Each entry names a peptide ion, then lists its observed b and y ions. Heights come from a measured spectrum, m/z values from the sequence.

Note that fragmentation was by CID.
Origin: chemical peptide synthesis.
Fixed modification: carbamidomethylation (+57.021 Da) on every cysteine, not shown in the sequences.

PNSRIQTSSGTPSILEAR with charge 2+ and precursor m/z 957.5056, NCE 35
375.1987/33 y3
455.2361/117 b4
488.2827/67 y4
515.7800/17 y10++
568.3202/67 b5
601.3668/50 y5
657.3259/17 b13++
688.3988/33 y6
696.3787/133 b6
770.4099/33 b15++
785.4516/517 y7
797.4265/67 b7
808.4418/67 y15++
834.9312/50 b16++
851.9578/217 y16++
870.4498/33 b17++
884.4584/117 b8
886.4993/100 y8
908.9792/117 y17++
943.5208/267 y9
971.4905/33 b9
1028.5120/117 b10
1030.5527/283 y10
1117.5848/367 y11
1129.5596/367 b11
1218.6324/383 y12
1313.6444/67 b13
1346.6910/350 y13
1426.7285/167 b14
1459.7751/333 y14
1539.8125/100 b15
1668.8551/1000 b16
1739.8922/217 b17

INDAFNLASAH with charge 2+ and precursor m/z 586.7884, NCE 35
227.1139/50 y2
228.1343/210 b2
306.6586/20 y6++
314.1459/320 y3
343.1612/270 b3
380.1928/10 y7++
385.1830/460 y4
414.1983/220 b4
415.7114/10 y8++
498.2671/260 y5
530.2463/190 y10++
561.2667/250 b5
612.3100/550 y6
675.3097/80 b6
759.3784/1000 y7
788.3937/130 b7
830.4155/380 y8
859.4308/170 b8
945.4424/850 y9
946.4629/350 b9
1017.5000/30 b10
1059.4854/150 y10

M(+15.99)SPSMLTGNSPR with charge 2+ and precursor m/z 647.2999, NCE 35
235.0747/67 b2
272.1717/167 y2
359.2037/200 y3
473.2467/67 y4
530.2681/1000 y5
550.2000/100 b5
631.3158/533 y6
663.2841/100 b6
744.3999/300 y7
764.3317/167 b7
821.3532/67 b8
875.4404/67 y8
935.3961/100 b9
962.4724/33 y9
1022.4282/67 b10
1059.5251/533 y10
1146.5571/33 y11

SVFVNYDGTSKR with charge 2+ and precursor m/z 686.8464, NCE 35
332.1747/20 y6++
334.1761/150 b3
390.2459/20 y3
413.7063/230 y7++
433.2445/60 b4
470.7278/80 y8++
491.2936/20 y4
520.2620/200 y9++
547.2875/20 b5
548.3151/360 y5
593.7962/1000 y10++
599.7906/20 b11++
643.3304/60 y11++
663.3420/200 y6
710.3508/30 b6
825.3777/70 b7
826.4053/290 y7
940.4483/550 y8
1039.5167/180 y9
1186.5851/120 y10
1198.5739/20 b11

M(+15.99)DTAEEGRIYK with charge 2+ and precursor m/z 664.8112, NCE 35
263.0696/111 b2
310.1761/111 y2
364.1173/37 b3
483.2562/37 y8++
510.2267/37 b9++
533.7800/1000 y9++
564.1970/37 b5
591.7584/37 b10++
636.3828/259 y5
765.4254/259 y6
894.4680/185 y7
906.3622/74 b8
965.5051/185 y8
1019.4462/185 b9
1066.5527/74 y9
1182.5095/185 b10

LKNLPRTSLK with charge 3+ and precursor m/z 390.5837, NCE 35
147.1128/30 y1
242.1863/50 b2
347.2289/30 y3
351.2189/50 y6++
356.2292/10 b3
407.7609/40 y7++
455.7771/60 b8++
464.7823/1000 y8++
512.3191/110 b9++
528.8298/420 y9++
701.4304/60 y6

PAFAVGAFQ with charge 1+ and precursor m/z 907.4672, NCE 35
316.1656/50 b3
387.2027/120 b4
486.2711/290 b5
521.2719/80 y5
543.2925/130 b6
592.3090/50 y6
614.3297/630 b7
739.3774/40 y7
761.3981/1000 b8

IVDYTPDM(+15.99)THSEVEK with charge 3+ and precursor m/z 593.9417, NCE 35
213.1598/50 b2
328.1867/20 b3
645.2875/90 y11++
726.8192/90 y12++
728.3574/20 y6
752.8348/20 b13++
784.3327/1000 y13++
833.8669/70 y14++